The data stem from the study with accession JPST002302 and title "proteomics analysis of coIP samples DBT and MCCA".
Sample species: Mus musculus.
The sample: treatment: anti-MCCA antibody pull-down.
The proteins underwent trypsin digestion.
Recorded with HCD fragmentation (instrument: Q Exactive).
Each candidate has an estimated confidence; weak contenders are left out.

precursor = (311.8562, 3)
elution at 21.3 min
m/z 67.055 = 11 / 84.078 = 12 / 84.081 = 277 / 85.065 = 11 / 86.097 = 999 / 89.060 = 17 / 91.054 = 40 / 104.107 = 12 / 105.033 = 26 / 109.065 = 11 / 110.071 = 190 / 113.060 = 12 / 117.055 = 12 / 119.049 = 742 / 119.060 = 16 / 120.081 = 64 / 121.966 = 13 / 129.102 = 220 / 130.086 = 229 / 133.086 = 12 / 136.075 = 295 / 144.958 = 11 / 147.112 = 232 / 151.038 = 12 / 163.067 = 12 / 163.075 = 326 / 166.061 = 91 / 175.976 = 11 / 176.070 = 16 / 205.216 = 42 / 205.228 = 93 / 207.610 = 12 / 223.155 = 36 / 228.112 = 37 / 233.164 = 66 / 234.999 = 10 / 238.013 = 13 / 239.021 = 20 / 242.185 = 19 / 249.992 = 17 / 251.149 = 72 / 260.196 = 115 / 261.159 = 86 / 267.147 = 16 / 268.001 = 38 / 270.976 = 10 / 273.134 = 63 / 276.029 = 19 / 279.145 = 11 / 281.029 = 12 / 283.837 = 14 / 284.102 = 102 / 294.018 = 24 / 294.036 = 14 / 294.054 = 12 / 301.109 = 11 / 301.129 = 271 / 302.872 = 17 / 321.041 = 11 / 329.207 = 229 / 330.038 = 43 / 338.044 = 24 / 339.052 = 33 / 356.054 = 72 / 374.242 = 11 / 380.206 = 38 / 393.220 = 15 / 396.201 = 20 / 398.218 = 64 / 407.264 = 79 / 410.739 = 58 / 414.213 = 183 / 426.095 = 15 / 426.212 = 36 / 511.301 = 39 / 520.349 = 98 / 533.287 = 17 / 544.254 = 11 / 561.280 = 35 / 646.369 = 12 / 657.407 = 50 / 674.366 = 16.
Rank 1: LYHLFLK
ID confidence: confident, 99%
Modified residues: none
Chemical formula: C48H72N10O9
Bond coverage: 6 of 6
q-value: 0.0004
Taxon: Mus musculus
Neutral mass: 932.547 Da
Order not shown by the fragments: none
Fragment matches:
imm(K-NH3) 84.081
imm(L/I) 86.097
imm(H) 110.071
imm(F) 120.081
y1-H2O 129.102
y1-NH3 130.086
imm(Y) 136.075
y1 147.112
b3^2 207.610
internal-HL-CO 223.155
internal-LF-CO 233.164
y2-H2O 242.185
internal-HL 251.149
y2 260.196
internal-LF 261.159
internal-YH-CO 273.134
internal-YH 301.129
y5^2 329.207
internal-LFL 374.242
b3-H2O 396.201
internal-HLF 398.218
y3 407.264
y6^2 410.739
b3 414.213
internal-HLFL 511.301
y4 520.349
internal-YHLF 561.280
a5 646.369
y5 657.407
b5 674.366